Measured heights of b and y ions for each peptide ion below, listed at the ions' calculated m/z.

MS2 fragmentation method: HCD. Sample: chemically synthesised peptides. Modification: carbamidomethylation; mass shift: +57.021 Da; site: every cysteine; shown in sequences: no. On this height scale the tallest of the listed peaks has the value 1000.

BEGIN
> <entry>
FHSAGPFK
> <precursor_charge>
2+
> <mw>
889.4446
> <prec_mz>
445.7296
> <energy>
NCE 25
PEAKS
606.325|1000 y6 / 372.195|760 y7 2+ / 285.135|670 b2 / 147.113|140 y1 / 519.293|100 y5 / 744.346|90 b7
448.255|80 y4 / 500.225|60 b5 / 743.383|60 y7 / 391.234|40 y3 / 294.181|30 y2 / 299.143|30 b6 2+
597.278|30 b6 / 443.204|20 b4
END

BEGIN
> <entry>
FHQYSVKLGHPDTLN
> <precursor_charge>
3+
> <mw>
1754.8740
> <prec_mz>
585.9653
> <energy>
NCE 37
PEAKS
285.135|1000 b2 / 133.061|620 y1 / 413.193|320 b3 / 599.312|100 b10 2+ / 559.272|70 y5 / 576.257|60 b4
663.289|50 b5 / 246.145|40 y2 / 705.352|40 b12 2+ / 762.357|40 b6 / 753.353|20 y7 / 755.875|20 b13 2+
866.437|20 y8 / 1197.616|20 b10 / 530.782|10 b9 2+ / 672.351|10 y12 2+ / 696.331|10 y6 / 1180.632|10 y11
END

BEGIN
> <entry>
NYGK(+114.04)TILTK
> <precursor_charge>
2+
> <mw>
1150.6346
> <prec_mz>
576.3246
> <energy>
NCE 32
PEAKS
874.536|1000 y7 / 519.303|330 y8 2+ / 248.160|300 y2 / 575.376|270 y5 / 817.514|220 y6 / 147.113|190 y1
278.114|180 b2 / 361.245|180 y3 / 1037.599|90 y8 / 474.329|80 y4 / 409.261|50 y6 2+ / 437.771|50 y7 2+
335.135|40 b3 / 791.405|30 b6
END

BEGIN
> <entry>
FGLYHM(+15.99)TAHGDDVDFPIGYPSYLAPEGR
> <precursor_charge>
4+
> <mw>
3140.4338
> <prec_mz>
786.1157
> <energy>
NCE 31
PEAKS
788.330|1000 b14 2+ / 989.505|840 y9 / 861.865|770 b15 2+ / 458.236|480 y4 / 529.273|460 y5 / 642.357|350 y6
495.256|320 y9 2+ / 892.452|270 y8 / 805.420|250 y7 / 1209.590|190 y11 / 995.444|180 b18 2+ / 910.391|140 b16 2+
232.140|110 y2 / 730.817|90 b13 2+ / 681.283|80 b12 2+ / 966.933|80 b17 2+ / 1076.975|80 b19 2+ / 175.119|60 y1
229.622|40 y4 2+ / 623.769|40 b11 2+ / 937.424|40 b8 / 1074.483|40 b9 / 1152.568|40 y10 / 1722.722|40 b15
181.095|30 y3 2+ / 607.263|30 b16 3+ / 618.303|30 b5 / 1575.653|30 b14
END

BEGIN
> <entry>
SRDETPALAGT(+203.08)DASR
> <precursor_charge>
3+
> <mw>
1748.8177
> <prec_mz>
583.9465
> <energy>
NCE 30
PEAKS
757.348|1000 b7 / 333.188|940 y3 / 589.258|410 b5 / 870.432|400 b8 / 809.364|310 y6 / 488.210|300 b4
435.719|210 b8 2+ / 880.401|200 y7 / 175.119|190 y1 / 343.659|190 b6 2+ / 359.167|180 b3 / 448.215|170 y4
941.469|160 b9 / 244.140|140 b2 / 262.151|140 y2 / 379.177|130 b7 2+ / 471.238|60 b9 2+ / 993.485|40 y8
END

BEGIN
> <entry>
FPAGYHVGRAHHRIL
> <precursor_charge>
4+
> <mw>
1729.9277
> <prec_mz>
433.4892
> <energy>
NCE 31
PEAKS
528.627|1000 y14 3+ / 496.276|990 y13 3+ / 708.392|780 y12 2+ / 743.911|740 y13 2+ / 529.820|630 y9 2+ / 480.286|410 y8 2+
598.350|380 y10 2+ / 399.236|260 y10 3+ / 472.597|260 y12 3+ / 453.590|120 y11 3+ / 679.881|110 y11 2+ / 132.102|60 y1
538.346|60 y4 / 245.128|30 b2 / 269.677|30 y4 2+ / 401.287|30 y3 / 373.725|20 y6 2+ / 675.405|20 y5
746.442|20 y6
END

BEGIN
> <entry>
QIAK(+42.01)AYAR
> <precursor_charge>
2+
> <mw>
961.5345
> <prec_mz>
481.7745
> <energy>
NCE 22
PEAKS
480.257|1000 y4 / 721.399|650 y6 / 361.203|470 y6 2+ / 409.219|350 y3 / 242.150|220 b2 / 313.187|220 b3
650.362|220 y5 / 246.156|190 y2 / 325.685|160 y5 2+ / 175.119|80 y1 / 834.483|40 y7 / 417.745|10 y7 2+
483.293|10 b4 / 554.330|10 b5
END

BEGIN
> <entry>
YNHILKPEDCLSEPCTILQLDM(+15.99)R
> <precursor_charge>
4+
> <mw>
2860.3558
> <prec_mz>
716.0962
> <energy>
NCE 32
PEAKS
791.408|1000 y6 / 800.377|740 b13 2+ / 678.324|670 y5 / 550.265|390 y4 / 322.154|340 y2 / 528.257|260 b4
641.341|250 b5 / 415.172|240 b3 / 437.181|220 y3 / 692.340|180 b11 2+ / 735.856|160 b12 2+ / 1599.747|150 b13
904.492|130 y7 / 635.798|100 b10 2+ / 1005.540|100 y8 / 396.208|90 y6 2+ / 769.436|80 b6 / 848.904|80 b14 2+
979.443|80 b16 2+ / 928.919|70 b15 2+ / 175.119|50 y1 / 278.114|50 b2 / 631.815|50 y10 2+ / 1383.673|50 b11
339.666|30 y5 2+ / 1110.558|30 b9 / 1470.705|30 b12 / 498.269|20 b8 2+ / 995.531|20 b8 / 1035.985|20 b17 2+
1092.527|20 b18 2+ / 1165.570|20 y9 / 1270.589|20 b10 / 490.906|10 b12 3+ / 555.783|10 b9 2+ / 566.271|10 b14 3+
END

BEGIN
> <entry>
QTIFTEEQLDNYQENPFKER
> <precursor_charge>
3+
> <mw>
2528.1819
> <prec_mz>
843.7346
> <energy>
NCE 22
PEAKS
1020.469|1000 y16 2+ / 1094.003|760 y17 2+ / 969.945|590 y15 2+ / 1150.545|470 y18 2+ / 905.424|450 y14 2+ / 840.902|250 y13 2+
230.114|230 b2 / 776.873|180 y12 2+ / 720.331|170 y11 2+ / 343.198|120 b3 / 1201.069|60 y19 2+ / 662.818|50 y10 2+
490.266|40 b4 / 676.378|30 y5 / 175.119|20 y1 / 338.692|20 y5 2+ / 395.714|20 y6 2+ / 524.265|20 y8 2+
591.314|20 b5 / 605.796|20 y9 2+ / 790.421|20 y6
END

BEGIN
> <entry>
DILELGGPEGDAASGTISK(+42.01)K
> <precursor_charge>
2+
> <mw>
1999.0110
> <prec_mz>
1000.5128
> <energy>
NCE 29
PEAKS
471.245|1000 b4 / 1416.697|920 y15 / 229.118|850 b2 / 342.202|760 b3 / 1302.654|600 y13 / 404.250|550 y3
1359.675|500 y14 / 762.436|470 y7 / 1076.558|380 y11 / 904.510|340 y9 / 833.473|300 y8 / 675.404|280 y6
651.830|230 y13 2+ / 1529.781|210 y16 / 317.218|180 y2 / 517.334|180 y4 / 765.394|180 y16 2+ / 680.341|160 y14 2+
1019.537|120 y10 / 618.382|110 y5 / 641.350|110 b6 / 698.372|110 b7 / 584.329|100 b5 / 147.113|90 y1
1658.823|70 y17 / 708.852|50 y15 2+ / 1205.601|50 y12 / 886.457|40 y18 2+ / 1167.553|20 b12 / 924.467|10 b9
END

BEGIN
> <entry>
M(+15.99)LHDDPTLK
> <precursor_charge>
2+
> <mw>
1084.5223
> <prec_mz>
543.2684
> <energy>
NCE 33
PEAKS
458.297|1000 y4 / 628.240|630 b5 / 413.209|510 y7 2+ / 147.113|390 y1 / 825.410|380 y7 / 260.197|280 y2
688.351|260 y6 / 826.340|160 b7 / 398.186|150 b3 / 513.213|110 b4 / 573.324|100 y5 / 361.245|80 y3
469.751|80 y8 2+ / 939.424|50 b8 / 261.127|40 b2 / 725.292|40 b6 / 938.494|40 y8 / 314.623|20 b5 2+
363.150|10 b6 2+
END

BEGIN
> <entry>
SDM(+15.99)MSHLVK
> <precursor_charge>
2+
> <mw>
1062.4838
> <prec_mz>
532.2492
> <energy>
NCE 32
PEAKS
147.113|1000 y1 / 714.397|940 y6 / 431.220|860 y7 2+ / 583.356|790 y5 / 246.181|540 y2 / 488.733|540 y8 2+
350.102|480 b3 / 203.066|450 b2 / 861.432|390 y7 / 818.317|360 b7 / 917.386|340 b8 / 496.324|320 y4
359.265|270 y3 / 705.233|250 b6 / 409.662|70 b7 2+ / 353.120|50 b6 2+ / 976.459|40 y8 / 568.174|30 b5
481.142|20 b4
END

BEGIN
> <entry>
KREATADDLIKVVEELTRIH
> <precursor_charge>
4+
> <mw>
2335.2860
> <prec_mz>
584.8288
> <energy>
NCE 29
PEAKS
584.328|1000 y15 3+ / 156.077|692 y1 / 526.310|385 y4 / 612.359|308 y10 2+ / 444.215|231 b8 2+ / 500.757|231 b9 2+
522.307|231 y13 3+ / 557.299|231 b10 2+ / 668.901|231 y11 2+ / 690.051|231 b18 3+ / 727.746|231 b19 3+ / 849.457|231 b15 2+
320.200|154 y5 2+ / 386.701|154 b7 2+ / 483.964|154 y12 3+ / 548.311|154 y9 2+ / 566.640|154 b15 3+ / 639.394|154 y5
670.880|154 b12 2+ / 784.936|154 b14 2+ / 384.722|77 y6 2+ / 425.262|77 y3 / 621.346|77 b11 2+ / 768.436|77 y6
772.395|77 b7 / 840.470|77 y14 2+ / 887.422|77 b8
END